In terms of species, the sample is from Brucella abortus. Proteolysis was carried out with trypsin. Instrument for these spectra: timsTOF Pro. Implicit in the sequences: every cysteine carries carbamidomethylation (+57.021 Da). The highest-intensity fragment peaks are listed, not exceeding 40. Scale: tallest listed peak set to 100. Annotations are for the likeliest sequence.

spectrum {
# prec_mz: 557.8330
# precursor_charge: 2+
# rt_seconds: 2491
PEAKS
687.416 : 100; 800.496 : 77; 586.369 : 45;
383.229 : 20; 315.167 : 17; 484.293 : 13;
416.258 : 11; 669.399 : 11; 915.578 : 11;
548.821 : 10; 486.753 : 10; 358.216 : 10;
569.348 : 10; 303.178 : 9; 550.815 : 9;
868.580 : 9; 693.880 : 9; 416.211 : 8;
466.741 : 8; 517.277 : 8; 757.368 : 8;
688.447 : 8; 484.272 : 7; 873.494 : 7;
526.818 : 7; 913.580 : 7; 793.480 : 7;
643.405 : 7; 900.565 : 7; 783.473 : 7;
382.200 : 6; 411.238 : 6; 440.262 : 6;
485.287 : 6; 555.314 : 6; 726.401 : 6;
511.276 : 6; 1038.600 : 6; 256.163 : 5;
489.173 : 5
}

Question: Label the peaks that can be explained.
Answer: 303.178 is y2 | 315.167 is b3 | 416.258 is y3 | 586.369 is y5 | 669.399 is y6-H2O | 687.416 is y6 | 783.473 is y7-NH3 | 800.496 is y7 | 913.580 is y8

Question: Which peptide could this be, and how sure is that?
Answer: SNLLTGLIQR (near certain)